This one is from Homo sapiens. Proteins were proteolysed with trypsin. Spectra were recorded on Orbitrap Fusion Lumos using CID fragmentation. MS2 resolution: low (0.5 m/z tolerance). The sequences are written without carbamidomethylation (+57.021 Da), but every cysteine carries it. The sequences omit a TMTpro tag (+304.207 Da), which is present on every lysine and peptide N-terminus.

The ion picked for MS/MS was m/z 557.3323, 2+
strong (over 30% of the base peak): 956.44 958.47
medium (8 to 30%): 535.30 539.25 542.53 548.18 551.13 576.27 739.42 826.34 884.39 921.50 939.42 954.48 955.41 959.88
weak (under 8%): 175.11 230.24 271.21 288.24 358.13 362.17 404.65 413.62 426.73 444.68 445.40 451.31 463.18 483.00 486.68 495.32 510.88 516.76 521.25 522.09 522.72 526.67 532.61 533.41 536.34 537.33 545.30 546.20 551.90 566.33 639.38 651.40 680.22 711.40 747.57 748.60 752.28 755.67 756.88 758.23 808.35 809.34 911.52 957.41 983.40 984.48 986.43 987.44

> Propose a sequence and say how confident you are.
GTIYSLR [0.98]

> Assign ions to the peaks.
175.11  y(1) +R
288.24  y(2) +L
651.40  y(5) +IYS
752.28  y(6) +T
362.17  b(1) +G
463.18  b(2) +T
576.27  b(3) +I
739.42  b(4) +Y
826.34  b(5) +S
939.42  b(6) +L
358.13  y(3)-NH3
521.25  y(4)-NH3
808.35  b(5)-H2O
921.50  b(6)-H2O
711.40  a(4)
911.52  a(6)
809.34  b(5)-H2O M+1